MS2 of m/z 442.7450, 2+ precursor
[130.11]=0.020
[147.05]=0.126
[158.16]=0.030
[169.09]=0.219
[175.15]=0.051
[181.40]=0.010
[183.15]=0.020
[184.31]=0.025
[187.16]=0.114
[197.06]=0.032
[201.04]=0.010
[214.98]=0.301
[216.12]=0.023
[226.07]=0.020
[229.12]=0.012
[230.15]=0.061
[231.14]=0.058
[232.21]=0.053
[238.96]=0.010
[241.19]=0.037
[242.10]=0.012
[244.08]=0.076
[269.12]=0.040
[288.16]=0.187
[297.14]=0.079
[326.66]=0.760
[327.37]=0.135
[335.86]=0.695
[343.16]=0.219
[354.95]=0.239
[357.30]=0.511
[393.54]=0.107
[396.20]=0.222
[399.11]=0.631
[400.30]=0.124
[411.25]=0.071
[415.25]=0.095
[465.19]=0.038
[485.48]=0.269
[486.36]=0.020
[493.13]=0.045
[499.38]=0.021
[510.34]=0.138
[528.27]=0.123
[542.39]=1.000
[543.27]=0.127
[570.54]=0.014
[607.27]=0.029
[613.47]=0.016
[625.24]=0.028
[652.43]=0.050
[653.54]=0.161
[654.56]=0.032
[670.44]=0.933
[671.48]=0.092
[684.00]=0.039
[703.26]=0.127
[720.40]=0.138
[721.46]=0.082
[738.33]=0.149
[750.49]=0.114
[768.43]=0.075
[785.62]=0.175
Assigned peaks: 147.05 [y1 +K], 357.30 [y3 +PI], 485.48 [y5 +GA], 542.39 [y6 +G], 670.44 [y7 +Q], 335.86 [y7(2+)], 785.62 [y8 +D], 393.54 [y8(2+)], 343.16 [b3 +VDQ], 528.27 [b6 +GGA], 625.24 [b7 +P], 738.33 [b8 +I], 130.11 [y1-17], 411.25 [y4-17], 652.43 [y7-18], 768.43 [y8-17], 197.06 [b2-18], 510.34 [b6-18], 607.27 [b7-18], 720.40 [b8-18], 187.16 [a2], 214.98 [b2 or y4(2+)], 486.36 [y5 iso1], 543.27 [y6 iso1], 671.48 [y7 iso1], 721.46 [b8-18 iso1]
Interpretation: VDQGGAPIK (99%)
PTMs: none
Molecular formula: C38H65N11O13
Theoretical neutral mass: 883.4763 Da
Precursor error: -1.0 ppm
Share of listed intensity explained: 59%
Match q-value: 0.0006
Source protein: Putative RNA methyltransferase YpsC (ypsC, P50840)
Protein positions: 168-176
Protein's organism: Bacillus subtilis
Measured neutral mass: 883.475 Da

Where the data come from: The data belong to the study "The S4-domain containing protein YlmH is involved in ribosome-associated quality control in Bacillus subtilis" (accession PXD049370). The sample originates from Bacillus subtilis subsp. subtilis str. 168. Sample conditions: strain: 168; material: cells; medium: LB; extract: anti-FLAG affinity pull-down, in-gel tryptic digest. Digestion of the proteins employed trypsin. The mass spectrometer was Q Exactive Plus. MS2 resolution: low (0.5 m/z tolerance).